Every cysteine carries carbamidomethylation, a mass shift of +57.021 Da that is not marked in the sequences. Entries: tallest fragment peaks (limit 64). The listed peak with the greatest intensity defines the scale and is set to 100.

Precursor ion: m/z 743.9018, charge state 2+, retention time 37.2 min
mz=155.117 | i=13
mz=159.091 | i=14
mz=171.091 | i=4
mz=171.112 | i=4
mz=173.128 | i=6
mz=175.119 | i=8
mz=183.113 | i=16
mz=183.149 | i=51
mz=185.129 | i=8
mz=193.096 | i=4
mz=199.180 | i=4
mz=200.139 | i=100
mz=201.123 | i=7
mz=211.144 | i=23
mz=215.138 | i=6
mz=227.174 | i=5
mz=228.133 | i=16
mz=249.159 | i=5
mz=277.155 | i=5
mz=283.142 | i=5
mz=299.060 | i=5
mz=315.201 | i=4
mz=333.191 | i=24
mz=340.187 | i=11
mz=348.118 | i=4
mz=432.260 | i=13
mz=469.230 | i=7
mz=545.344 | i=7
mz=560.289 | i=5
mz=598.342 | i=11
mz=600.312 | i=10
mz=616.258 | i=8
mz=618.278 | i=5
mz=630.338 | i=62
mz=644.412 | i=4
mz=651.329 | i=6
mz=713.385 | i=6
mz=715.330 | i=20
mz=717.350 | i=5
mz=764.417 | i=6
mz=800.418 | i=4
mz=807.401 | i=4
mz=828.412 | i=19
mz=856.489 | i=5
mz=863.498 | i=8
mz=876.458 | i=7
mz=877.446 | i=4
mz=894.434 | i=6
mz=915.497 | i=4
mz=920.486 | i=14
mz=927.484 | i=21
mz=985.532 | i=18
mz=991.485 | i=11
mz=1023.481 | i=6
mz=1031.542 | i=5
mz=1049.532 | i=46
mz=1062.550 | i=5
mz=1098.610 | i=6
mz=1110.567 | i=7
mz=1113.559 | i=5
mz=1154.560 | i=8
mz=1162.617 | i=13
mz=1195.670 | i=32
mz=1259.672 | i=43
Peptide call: NIPIEEM[Oxidation]VIVWK
Confidence: almost certain, 99%
Modifications: oxidation on M7 | Calculated mass: 1485.7901 Da | Share of listed intensity explained: 64% | Backbone bonds with an ion: 8 of 11 | Measured neutral mass: 1485.789 Da | Residues the ladder does not order: N1-I2, E6-M7, W11-K12
Ion assignments:
mz=155.117 | i=13 | ann=?
mz=159.091 | i=14 | ann=immonium W
mz=171.091 | i=4 | ann=?
mz=171.112 | i=4 | ann=?
mz=173.128 | i=6 | ann=?
mz=175.119 | i=8 | ann=?
mz=183.113 | i=16 | ann=?
mz=183.149 | i=51 | ann=internal IP-CO
mz=185.129 | i=8 | ann=?
mz=193.096 | i=4 | ann=?
mz=199.180 | i=4 | ann=?
mz=200.139 | i=100 | ann=a2
mz=201.123 | i=7 | ann=?
mz=211.144 | i=23 | ann=internal IP
mz=215.138 | i=6 | ann=?
mz=227.174 | i=5 | ann=?
mz=228.133 | i=16 | ann=b2
mz=249.159 | i=5 | ann=?
mz=277.155 | i=5 | ann=?
mz=283.142 | i=5 | ann=?
mz=299.060 | i=5 | ann=?
mz=315.201 | i=4 | ann=?
mz=333.191 | i=24 | ann=y2
mz=340.187 | i=11 | ann=internal PIE
mz=348.118 | i=4 | ann=?
mz=432.260 | i=13 | ann=y3
mz=469.230 | i=7 | ann=internal PIEE
mz=545.344 | i=7 | ann=y4
mz=560.289 | i=5 | ann=?
mz=598.342 | i=11 | ann=y10-CH4SO²⁺
mz=600.312 | i=10 | ann=?
mz=616.258 | i=8 | ann=?
mz=618.278 | i=5 | ann=?
mz=630.338 | i=62 | ann=y10²⁺
mz=644.412 | i=4 | ann=y5
mz=651.329 | i=6 | ann=?
mz=713.385 | i=6 | ann=?
mz=715.330 | i=20 | ann=internal PIEEM[Oxidation]V
mz=717.350 | i=5 | ann=?
mz=764.417 | i=6 | ann=?
mz=800.418 | i=4 | ann=?
mz=807.401 | i=4 | ann=?
mz=828.412 | i=19 | ann=?
mz=856.489 | i=5 | ann=y7-CH4SO
mz=863.498 | i=8 | ann=?
mz=876.458 | i=7 | ann=?
mz=877.446 | i=4 | ann=?
mz=894.434 | i=6 | ann=?
mz=915.497 | i=4 | ann=?
mz=920.486 | i=14 | ann=y7
mz=927.484 | i=21 | ann=?
mz=985.532 | i=18 | ann=y8-CH4SO
mz=991.485 | i=11 | ann=?
mz=1023.481 | i=6 | ann=?
mz=1031.542 | i=5 | ann=?
mz=1049.532 | i=46 | ann=y8
mz=1062.550 | i=5 | ann=?
mz=1098.610 | i=6 | ann=?
mz=1110.567 | i=7 | ann=?
mz=1113.559 | i=5 | ann=?
mz=1154.560 | i=8 | ann=?
mz=1162.617 | i=13 | ann=y9
mz=1195.670 | i=32 | ann=y10-CH4SO
mz=1259.672 | i=43 | ann=y10

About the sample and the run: Sample origin: Nicotiana benthamiana. Sample details: material: leaf; treatment: biotin labelling; extract: streptavidin enrichment of biotinylated proteins. Peptides were produced with trypsin as the protease. The peptide ions were fragmented by HCD; the mass spectrometer was Q Exactive.